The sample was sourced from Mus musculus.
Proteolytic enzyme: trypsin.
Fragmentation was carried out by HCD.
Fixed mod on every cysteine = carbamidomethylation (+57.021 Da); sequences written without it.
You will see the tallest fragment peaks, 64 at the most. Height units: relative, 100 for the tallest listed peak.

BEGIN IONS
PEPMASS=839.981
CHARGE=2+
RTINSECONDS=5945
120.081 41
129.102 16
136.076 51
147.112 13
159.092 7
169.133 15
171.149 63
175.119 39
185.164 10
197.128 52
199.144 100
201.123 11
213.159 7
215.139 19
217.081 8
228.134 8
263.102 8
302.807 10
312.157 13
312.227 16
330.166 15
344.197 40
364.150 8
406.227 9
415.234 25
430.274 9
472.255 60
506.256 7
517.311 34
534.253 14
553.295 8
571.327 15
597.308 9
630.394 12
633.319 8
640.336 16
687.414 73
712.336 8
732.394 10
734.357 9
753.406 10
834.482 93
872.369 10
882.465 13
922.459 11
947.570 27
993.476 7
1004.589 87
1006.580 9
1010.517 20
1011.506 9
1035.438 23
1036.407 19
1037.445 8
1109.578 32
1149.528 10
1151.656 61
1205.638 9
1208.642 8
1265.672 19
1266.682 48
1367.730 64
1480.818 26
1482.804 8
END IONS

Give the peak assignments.
mz,ion
120.081,F immonium
171.149,a2
175.119,y1
185.164,internal VI-CO
197.128,internal IT-H2O
199.144,b2
201.123,internal IS
213.159,internal VI
215.139,internal IT
217.081,internal TD
263.102,internal DF
312.157,internal ITD-H2O
312.227,b3
330.166,internal ITD
364.150,internal TDF
430.274,y4
517.311,y5
630.394,y6
687.414,y7
732.394,b7
834.482,y8
947.570,y9
1004.589,y10
1151.656,y11
1266.682,y12
1367.730,y13
1480.818,y14

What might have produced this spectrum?
VVITDFGLFGISGVVR
Estimated probability: 99%
Alternative assignments: none close

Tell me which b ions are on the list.
b2, b3 and b7.

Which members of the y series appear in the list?
y1, y4, y5, y6, y7, y8, y9, y10, y11, y12, y13 and y14.

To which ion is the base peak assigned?
The ion b2 accounts for m/z 199.144: the first 2 residues (VV), charge 1+.

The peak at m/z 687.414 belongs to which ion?
m/z 687.414 is y7: the last 7 residues (GISGVVR), charge 1+.